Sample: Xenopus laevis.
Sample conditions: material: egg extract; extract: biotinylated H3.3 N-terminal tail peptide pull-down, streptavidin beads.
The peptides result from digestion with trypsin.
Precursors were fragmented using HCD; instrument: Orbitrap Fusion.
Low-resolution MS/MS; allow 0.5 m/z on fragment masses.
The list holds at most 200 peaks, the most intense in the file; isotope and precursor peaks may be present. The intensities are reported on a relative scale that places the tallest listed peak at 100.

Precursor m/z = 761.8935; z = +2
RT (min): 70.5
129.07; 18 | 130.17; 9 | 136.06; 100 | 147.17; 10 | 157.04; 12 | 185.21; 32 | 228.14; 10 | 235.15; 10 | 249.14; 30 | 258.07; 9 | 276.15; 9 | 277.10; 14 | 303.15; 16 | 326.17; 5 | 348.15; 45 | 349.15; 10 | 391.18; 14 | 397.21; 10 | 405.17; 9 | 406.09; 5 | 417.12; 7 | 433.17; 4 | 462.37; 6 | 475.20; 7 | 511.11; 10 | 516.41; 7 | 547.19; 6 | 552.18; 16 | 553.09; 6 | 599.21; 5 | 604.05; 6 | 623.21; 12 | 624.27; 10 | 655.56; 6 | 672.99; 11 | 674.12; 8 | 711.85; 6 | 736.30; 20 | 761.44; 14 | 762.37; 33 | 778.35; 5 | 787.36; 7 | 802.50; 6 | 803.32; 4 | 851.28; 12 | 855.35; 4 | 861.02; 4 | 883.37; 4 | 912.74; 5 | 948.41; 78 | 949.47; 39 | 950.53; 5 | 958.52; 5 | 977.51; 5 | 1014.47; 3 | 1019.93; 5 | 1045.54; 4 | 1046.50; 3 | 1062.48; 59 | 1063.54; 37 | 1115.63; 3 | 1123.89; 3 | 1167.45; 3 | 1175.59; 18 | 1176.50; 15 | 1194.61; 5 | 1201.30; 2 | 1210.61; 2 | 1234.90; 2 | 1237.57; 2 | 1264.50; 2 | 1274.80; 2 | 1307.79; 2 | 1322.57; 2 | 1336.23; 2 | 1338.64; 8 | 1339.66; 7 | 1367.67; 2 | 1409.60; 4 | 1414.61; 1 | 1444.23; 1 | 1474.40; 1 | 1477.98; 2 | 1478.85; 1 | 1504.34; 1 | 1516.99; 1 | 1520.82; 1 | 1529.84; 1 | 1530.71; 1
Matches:
* LAYINPDLAFEEK, probability 99%
Modifications: none
Precursor error: +0.6 ppm
Measured neutral mass: 1521.772 Da
Peak labels: 129.07 y1-H2O | 136.06 immonium Y | 147.17 y1 | 157.04 a2 | 185.21 b2 | 258.07 y2-H2O | 276.15 y2 | 348.15 b3 | 405.17 y3 | 417.12 y7-H2O++ | 433.17 a4 | 547.19 a5 | 552.18 y4 | 553.09 y4 iso1 | 623.21 y5 | 736.30 y6 | 787.36 b7 | 851.28 y7 | 883.37 b8-NH3 | 948.41 y8 | 949.47 y8 iso1 | 1062.48 y9 | 1063.54 y9 iso1 | 1175.59 y10 | 1176.50 y10 iso1 | 1338.64 y11 | 1339.66 y11 iso1 | 1409.60 y12